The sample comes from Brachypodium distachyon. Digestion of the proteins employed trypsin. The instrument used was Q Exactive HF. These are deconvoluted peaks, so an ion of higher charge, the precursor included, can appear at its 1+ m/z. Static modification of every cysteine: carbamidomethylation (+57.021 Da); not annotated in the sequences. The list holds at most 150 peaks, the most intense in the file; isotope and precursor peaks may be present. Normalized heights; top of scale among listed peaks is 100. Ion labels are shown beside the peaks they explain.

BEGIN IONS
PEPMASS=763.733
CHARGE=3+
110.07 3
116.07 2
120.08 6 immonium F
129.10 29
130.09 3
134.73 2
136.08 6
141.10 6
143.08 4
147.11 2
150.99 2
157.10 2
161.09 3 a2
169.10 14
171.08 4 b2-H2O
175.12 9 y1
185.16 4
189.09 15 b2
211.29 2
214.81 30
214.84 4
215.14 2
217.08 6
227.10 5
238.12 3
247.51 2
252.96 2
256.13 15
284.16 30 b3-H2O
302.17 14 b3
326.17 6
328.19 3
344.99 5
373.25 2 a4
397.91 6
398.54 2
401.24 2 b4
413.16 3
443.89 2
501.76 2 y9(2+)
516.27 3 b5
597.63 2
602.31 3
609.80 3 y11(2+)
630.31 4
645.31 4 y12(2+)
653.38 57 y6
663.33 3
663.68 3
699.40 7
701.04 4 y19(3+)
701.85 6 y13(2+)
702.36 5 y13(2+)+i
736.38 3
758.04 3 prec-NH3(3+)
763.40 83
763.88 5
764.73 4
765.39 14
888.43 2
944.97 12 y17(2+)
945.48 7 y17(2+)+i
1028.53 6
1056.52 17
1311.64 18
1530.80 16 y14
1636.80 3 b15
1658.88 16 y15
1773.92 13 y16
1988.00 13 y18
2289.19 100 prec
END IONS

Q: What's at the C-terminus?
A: Arginine, i.e. R.

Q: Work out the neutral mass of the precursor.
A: With 1.00728 as the proton mass, (m/z − 1.00728) × 3 = 2288.177 Da.

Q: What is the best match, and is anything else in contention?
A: STLVDN(+0.98)KKIASESFDGPRPAR, 0.95